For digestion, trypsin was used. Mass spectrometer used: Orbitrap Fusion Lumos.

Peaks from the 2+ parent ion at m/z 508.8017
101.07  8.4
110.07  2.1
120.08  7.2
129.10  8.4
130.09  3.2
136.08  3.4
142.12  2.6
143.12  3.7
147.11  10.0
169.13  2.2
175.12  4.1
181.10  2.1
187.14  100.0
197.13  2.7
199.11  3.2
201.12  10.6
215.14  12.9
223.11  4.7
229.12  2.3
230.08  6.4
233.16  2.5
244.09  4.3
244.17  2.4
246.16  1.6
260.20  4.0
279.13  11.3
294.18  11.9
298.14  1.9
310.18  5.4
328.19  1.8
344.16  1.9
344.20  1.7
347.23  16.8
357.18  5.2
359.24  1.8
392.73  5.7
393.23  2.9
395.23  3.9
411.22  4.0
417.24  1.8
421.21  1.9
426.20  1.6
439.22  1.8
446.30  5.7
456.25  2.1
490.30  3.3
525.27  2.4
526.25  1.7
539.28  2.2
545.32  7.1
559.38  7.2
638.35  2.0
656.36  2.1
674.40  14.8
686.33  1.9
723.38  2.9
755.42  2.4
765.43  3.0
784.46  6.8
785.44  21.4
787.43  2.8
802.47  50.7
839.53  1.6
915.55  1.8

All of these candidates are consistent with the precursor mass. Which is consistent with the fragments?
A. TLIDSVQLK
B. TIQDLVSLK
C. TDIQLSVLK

B. In terms of matched b and y ions, the counts are 6 for A, 8 for B and 5 for C.

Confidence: confident
Fragment assignments: 101.07 (immonium Q); 129.10 (y1-H2O); 130.09 (y1-NH3); 147.11 (y1); 187.14 (a2); 197.13 (b2-H2O); 201.12 (SL internal); 215.14 (b2); 229.12 (DL internal); 244.09 (QD internal); 260.20 (y2); 328.19 (DLV internal); 347.23 (y3); 357.18 (IQD internal); 392.73 (y7-H2O 2+); 393.23 (y7-NH3 2+); 446.30 (y4); 456.25 (QDLV internal); 559.38 (y5); 784.46 (y7-H2O); 785.44 (y7-NH3); 802.47 (y7); 915.55 (y8)